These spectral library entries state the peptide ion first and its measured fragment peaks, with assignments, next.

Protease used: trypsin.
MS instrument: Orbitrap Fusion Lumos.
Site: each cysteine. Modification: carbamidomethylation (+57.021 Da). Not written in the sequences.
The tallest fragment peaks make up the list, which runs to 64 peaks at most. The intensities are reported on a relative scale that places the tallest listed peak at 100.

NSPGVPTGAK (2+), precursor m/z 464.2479
110.071 97
115.050 2
129.066 3
129.102 11 y1-H2O
130.087 1 y1-NH3
133.043 2
138.066 2
147.113 4 y1
155.081 5
155.093 12
157.061 7
158.092 3
174.087 12 a2
175.119 20
186.124 2
202.082 6 b2
218.149 2 y2
226.155 1
230.078 2
253.076 1
254.149 5 internal PGV
270.101 3
271.176 3
275.171 3 y3
276.065 2
281.070 5
288.203 3
298.096 13
327.166 4 internal PTGA
343.160 2
345.176 1
349.190 2
376.218 2 y4
390.106 7
392.144 2
395.113 2
401.286 2
413.122 3
455.220 1 b5
455.260 2 y5-H2O
455.721 2
473.271 36 y5
475.197 3
498.303 3
503.190 5
515.329 27
527.165 6
572.341 4 y6
580.311 2
612.255 3
613.342 1
629.361 13 y7
630.357 33
640.248 10
699.377 1
726.413 50 y8
741.328 5
753.336 2
772.374 2
773.362 5
790.386 100
864.454 3
892.410 2
927.445 58
Confidence: 0.99

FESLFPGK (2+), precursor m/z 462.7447
102.055 3 Imm-E
120.081 100 Imm-F
129.102 7 y1-H2O
130.086 3 y1-NH3
136.076 5
147.101 1
147.113 11 y1
155.081 2 internal PG
173.092 2
173.128 3 internal SL-CO
186.091 8
186.123 2 y2-H2O
199.072 1 internal ES-H2O
201.124 3 internal SL
204.101 2
204.134 11 y2
217.081 3 internal ES
217.133 1 internal FP-CO
219.147 1
231.112 1
245.128 1 internal FP
246.181 2
249.123 43 a2
277.118 16 b2
283.177 5 y3-H2O
298.140 2
301.186 100 y3
302.149 1 internal FPG
312.155 3 internal ESL-H2O
330.168 3 internal ESL
346.141 4 b3-H2O
348.191 2 internal SLF
364.151 3 b3
413.221 1
430.245 2 y4-H2O
431.234 1
444.241 1
445.236 2
448.254 19 y4
459.222 2 b4-H2O
561.337 2 y5
648.371 24 y6
677.359 3
747.383 1
759.407 5 y7-H2O
777.413 8 y7
Confidence: 0.99

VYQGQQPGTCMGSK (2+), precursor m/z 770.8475
101.071 12 Imm-Q
110.071 4
129.101 2 y1-H2O
136.075 21 Imm-Y
147.112 3 y1
169.059 2
181.096 3
186.087 5 internal QG
203.112 2
234.144 3 y2
235.143 23 a2
240.096 3
251.150 5
257.123 2 internal QQ
260.195 2
263.139 11 b2
291.167 6 y3
292.129 9 internal YQ
296.133 2
297.119 13
308.169 2
314.146 9 internal QGQ
326.128 8
349.148 3 internal YQG
377.144 2
391.197 5 b3
397.255 10
408.149 3
411.217 2
416.157 4 internal PGTC
419.181 3 y8(2+)
422.206 5 y4
424.192 3
425.176 4
439.212 5
448.217 4 b4
454.274 6
477.210 2 internal YQGQ
484.196 26
512.191 44
547.199 4 internal PGTCM
567.307 2
582.235 13 y5
585.316 42
593.300 2
597.280 18
607.271 2
623.307 3
625.274 38
643.285 4
683.291 3
709.265 3
740.306 8 y7
753.370 11
819.341 10 y8-H2O
837.357 100 y8
947.403 5 y9-H2O
948.394 18 y9-NH3
965.408 3 y9
1076.443 2 y10-NH3
1133.464 4 y11-NH3
1151.497 6
1260.543 9 y12-H2O
1261.520 6 y12-NH3
Confidence: 0.99